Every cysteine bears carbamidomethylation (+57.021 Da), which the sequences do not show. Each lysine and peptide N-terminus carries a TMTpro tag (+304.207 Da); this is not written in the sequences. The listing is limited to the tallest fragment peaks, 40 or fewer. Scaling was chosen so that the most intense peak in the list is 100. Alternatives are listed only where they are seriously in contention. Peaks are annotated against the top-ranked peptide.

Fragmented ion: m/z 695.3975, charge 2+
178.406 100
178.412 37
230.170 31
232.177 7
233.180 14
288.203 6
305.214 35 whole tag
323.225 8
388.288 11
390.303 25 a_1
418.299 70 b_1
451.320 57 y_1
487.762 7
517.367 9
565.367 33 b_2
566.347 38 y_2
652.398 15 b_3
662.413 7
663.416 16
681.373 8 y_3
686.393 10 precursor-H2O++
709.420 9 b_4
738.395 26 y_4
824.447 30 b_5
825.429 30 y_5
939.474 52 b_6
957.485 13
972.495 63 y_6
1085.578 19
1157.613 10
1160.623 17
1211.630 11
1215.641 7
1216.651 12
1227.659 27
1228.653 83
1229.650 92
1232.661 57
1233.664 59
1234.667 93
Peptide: LFSGDDK - firm, 99%
Mods: only the fixed ones
Theoretical neutral mass: 1388.7797 Da
Backbone bonds with an ion: 6 of 6
Protein: Tectonin beta-propeller repeat-containing protein 2 (TECPR2, O15040)
Position in protein: 142-148
Residues the ladder does not order: none

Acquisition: The sample comes from Homo sapiens. Conditions of this sample: strain: HCT116; material: cell lysate; extract: soluble fraction after 48-58 °C heat gradient; multiplexed treatments: water control, O-acetyl-ADP-ribose, ADP-ribose, nicotinamide, NAD, AMP (1 mM each). The digesting enzyme was trypsin. Measured on Orbitrap Fusion Lumos (HCD).